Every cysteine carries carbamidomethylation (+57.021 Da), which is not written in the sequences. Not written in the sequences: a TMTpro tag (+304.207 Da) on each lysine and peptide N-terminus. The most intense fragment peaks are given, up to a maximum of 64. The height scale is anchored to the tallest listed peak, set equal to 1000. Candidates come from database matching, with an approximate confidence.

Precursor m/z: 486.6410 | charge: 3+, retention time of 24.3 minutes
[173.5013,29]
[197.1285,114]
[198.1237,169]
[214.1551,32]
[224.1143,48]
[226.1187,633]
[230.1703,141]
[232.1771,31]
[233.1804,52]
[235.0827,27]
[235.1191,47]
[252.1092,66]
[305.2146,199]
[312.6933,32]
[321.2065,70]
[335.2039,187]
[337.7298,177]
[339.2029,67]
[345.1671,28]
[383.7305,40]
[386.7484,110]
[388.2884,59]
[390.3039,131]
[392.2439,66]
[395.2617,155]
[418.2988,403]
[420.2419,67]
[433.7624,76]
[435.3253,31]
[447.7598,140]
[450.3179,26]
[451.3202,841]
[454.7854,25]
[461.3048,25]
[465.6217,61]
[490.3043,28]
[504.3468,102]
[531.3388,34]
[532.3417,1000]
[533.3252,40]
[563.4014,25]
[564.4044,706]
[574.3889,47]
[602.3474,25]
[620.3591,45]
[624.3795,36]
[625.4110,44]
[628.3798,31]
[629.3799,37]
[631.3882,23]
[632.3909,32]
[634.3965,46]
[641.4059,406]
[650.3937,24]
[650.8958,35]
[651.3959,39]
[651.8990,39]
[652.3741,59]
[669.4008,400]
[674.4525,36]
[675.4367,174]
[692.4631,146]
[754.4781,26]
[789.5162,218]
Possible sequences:
1. INHPQIK | high
Mods: only the fixed ones
Mass error: +0.0 ppm
Matched intensity: 78%
Backbone bonds with an ion: 6 of 6
Residues whose order the peaks leave open: none
Matched peaks: 198.12 PQ-CO internal, 224.11 NH-CO internal, 226.12 PQ internal, 235.12 HP internal, 252.11 NH internal, 305.21 tag ion, 335.20 b3 2+, 339.20 PQI internal, 383.73 b4 2+, 386.75 y4-NH3 2+, 390.30 a1, 395.26 y4 2+, 418.30 b1, 447.76 b5 2+, 451.32 y1, 504.35 a2, 532.34 b2, 564.40 y2, 641.41 a3, 651.40 b3-H2O, 652.37 b3-NH3, 669.40 b3, 674.45 y3-H2O, 675.44 y3-NH3, 692.46 y3, 789.52 y4

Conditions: Species: Rattus norvegicus. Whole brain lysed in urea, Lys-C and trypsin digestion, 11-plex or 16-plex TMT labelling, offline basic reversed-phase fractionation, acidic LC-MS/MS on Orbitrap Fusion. Experimental condition: material: whole brain. Proteolysis: trypsin. MS2 spectra: HCD, acquired on Orbitrap Fusion.